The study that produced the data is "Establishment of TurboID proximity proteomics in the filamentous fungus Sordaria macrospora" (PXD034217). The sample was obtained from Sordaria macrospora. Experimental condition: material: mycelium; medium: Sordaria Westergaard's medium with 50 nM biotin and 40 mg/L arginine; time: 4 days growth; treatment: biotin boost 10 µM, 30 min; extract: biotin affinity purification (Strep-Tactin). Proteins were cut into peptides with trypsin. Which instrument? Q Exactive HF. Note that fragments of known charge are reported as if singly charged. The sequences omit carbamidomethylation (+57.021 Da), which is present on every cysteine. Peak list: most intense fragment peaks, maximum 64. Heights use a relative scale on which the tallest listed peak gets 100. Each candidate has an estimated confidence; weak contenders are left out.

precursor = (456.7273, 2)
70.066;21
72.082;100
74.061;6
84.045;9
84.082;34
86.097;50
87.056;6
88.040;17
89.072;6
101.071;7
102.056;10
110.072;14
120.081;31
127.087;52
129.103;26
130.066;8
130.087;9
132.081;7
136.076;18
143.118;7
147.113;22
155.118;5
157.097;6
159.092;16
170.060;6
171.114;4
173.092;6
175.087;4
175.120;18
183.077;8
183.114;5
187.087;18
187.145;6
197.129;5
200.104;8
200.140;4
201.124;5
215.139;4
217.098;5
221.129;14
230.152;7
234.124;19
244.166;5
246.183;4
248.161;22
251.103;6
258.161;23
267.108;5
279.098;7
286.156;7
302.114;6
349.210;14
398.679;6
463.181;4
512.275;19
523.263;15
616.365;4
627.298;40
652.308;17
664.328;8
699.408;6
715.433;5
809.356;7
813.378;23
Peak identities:
y1	147.113
y2	248.161
y3	349.210
y4	512.275
y5	627.298
y6	813.378
b2	286.156
y1-H2O	129.103
y1-NH3	130.087
y2-H2O	230.152
y6-NH3²⁺	398.679
a2	258.161
imm. V	72.082
imm. T	74.061
imm. K-NH3	84.082
imm. D	88.040
imm. Y	136.076
imm. W	159.092
Hits: {"VWDYTTK": "almost certain, 99%"}
Theoretical neutral mass: 911.4389 Da | Bond coverage: 6 of 6 | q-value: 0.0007 | Source protein: Coatomer subunit beta' (SMACR_03013, A0A8S8ZFS9) | Protein positions: 212-218 | Species: Sordaria macrospora | Measured neutral mass: 911.440 Da | Stretches of unproven order: none